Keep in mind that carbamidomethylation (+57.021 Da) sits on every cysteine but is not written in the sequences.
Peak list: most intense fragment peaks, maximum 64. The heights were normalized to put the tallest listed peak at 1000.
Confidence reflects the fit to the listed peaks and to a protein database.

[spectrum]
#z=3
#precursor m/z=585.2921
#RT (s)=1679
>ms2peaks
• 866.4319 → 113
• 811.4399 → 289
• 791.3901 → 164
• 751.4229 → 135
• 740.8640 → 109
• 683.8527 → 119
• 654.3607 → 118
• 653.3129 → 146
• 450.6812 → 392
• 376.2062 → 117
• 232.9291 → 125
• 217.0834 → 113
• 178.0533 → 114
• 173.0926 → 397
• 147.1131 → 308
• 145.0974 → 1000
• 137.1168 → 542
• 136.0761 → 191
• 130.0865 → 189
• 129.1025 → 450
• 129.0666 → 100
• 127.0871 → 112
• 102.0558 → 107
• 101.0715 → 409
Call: TATDEAYK(+8)DPSNLQGK(+8) [0.85] or other [0.15]
Mods: a heavy SILAC label on K8 and a heavy SILAC label on K16
Chemical formula: C61[13C]12H116N16[15N]4O29
Calculated monoisotopic mass: 1752.8501 Da
Share of listed intensity explained: 60%
From protein: Spectrin alpha chain, non-erythrocytic 1 (SPTAN1, Q13813)
Precursor neutral mass: 1752.854 Da
Annotation:
101.07  imm. Q
102.06  imm. E
136.08  imm. Y
137.12  y1-H2O
145.10  a2
173.09  b2
217.08  internal TD
376.21  y7^2
654.36  y6
740.86  y13^2
751.42  y7
791.39  y14^2
866.43  y8

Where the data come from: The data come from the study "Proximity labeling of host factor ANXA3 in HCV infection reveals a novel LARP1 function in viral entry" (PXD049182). Peptides were produced with trypsin as the protease. Spectra were recorded on Q Exactive using HCD fragmentation.